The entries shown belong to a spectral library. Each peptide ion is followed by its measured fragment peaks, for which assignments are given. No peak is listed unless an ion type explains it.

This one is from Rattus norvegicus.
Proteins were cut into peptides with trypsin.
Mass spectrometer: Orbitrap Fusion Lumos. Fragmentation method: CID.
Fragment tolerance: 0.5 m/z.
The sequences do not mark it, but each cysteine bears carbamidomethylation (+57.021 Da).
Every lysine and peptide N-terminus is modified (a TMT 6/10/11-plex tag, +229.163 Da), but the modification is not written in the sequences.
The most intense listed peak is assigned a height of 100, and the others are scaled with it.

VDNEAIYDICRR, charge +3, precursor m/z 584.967
mz[175.1]=7 = y1 / mz[302.8]=100 = y4^2 / mz[329.2]=7 = b1 /
mz[360.2]=10 = y5^2 / mz[441.8]=17 = y6^2 / mz[444.3]=52 = b2 /
mz[474.2]=17 = y3-NH3 / mz[475.2]=5 = y3-NH3 M+1 / mz[491.1]=5 = y3 /
mz[533.9]=84 = y8^2 / mz[558.3]=24 = b3 / mz[579.1]=37 = p-H2O^3 /
mz[604.3]=6 = y4 / mz[655.5]=73 = y10^2 / mz[687.3]=59 = b4 /
mz[688.4]=14 = b4 M+1 / mz[713.1]=16 = y11^2 / mz[719.3]=6 = y5 /
mz[758.4]=75 = b5 / mz[759.4]=11 = b5 M+1 / mz[789.8]=43 = b11^2 /
mz[871.5]=39 = b6 / mz[872.4]=9 = b6 M+1 / mz[1034.5]=5 = b7 /
mz[1149.6]=59 = b8 / mz[1150.7]=15 = b8 M+1
Estimated probability: 99%

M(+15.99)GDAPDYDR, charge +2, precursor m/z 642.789
mz[453.1]=64 = y3 / mz[549.2]=71 = b3 / mz[620.2]=23 = b4 /
mz[633.8]=72 = p-H2O^2 / mz[736.3]=100 = y6 / mz[832.3]=45 = b6 /
mz[1110.4]=35 = b8
Estimated probability: 99%

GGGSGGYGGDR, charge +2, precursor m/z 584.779
mz[175.1]=7 = y1 / mz[387.2]=5 = y4-NH3 / mz[401.3]=3 = b3 /
mz[488.4]=6 = b4 / mz[545.3]=14 = b5 / mz[575.8]=100 = p-H2O^2 /
mz[602.5]=17 = b6 / mz[681.3]=4 = y7 / mz[765.4]=19 = b7 /
mz[822.5]=10 = b8 / mz[825.4]=3 = y9 / mz[879.4]=9 = b9 /
mz[882.4]=7 = y10 / mz[994.5]=70 = b10 / mz[995.4]=4 = b10 M+1
Estimated probability: 99%

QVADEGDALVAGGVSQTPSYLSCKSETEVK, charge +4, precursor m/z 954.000
mz[376.3]=4 = y1 / mz[508.4]=13 = b8^2 / mz[564.9]=21 = b9^2 /
mz[614.5]=38 = b10^2 / mz[643.4]=3 = b4 / mz[649.9]=24 = b11^2 /
mz[678.5]=13 = b12^2 / mz[705.5]=4 = y4 / mz[706.9]=35 = b13^2 /
mz[756.5]=29 = b14^2 / mz[800.1]=21 = b15^2 / mz[839.2]=8 = y19^3 /
mz[914.4]=54 = b17^2 / mz[921.7]=28 = y6 / mz[993.8]=100 = y13^2 /
mz[1015.6]=18 = b8 / mz[1044.1]=39 = y14^2 / mz[1099.4]=18 = y15-H2O^2 /
mz[1108.1]=45 = y15^2 / mz[1111.6]=8 = b9-NH3 / mz[1128.6]=15 = b9 /
mz[1129.6]=4 = b9 M+1 / mz[1142.8]=38 = y16-H2O^2 / mz[1151.9]=86 = y16^2 /
mz[1201.3]=12 = y17^2 / mz[1227.7]=16 = b10 / mz[1228.8]=4 = b10 M+1 /
mz[1229.9]=22 = y18^2 / mz[1258.1]=28 = y19^2 / mz[1284.9]=9 = y20-H2O^2 /
mz[1293.9]=21 = y20^2 / mz[1298.7]=8 = b11 / mz[1299.8]=3 = b11 M+1 /
mz[1343.4]=6 = y21^2 / mz[1511.8]=4 = b14
Estimated probability: 99%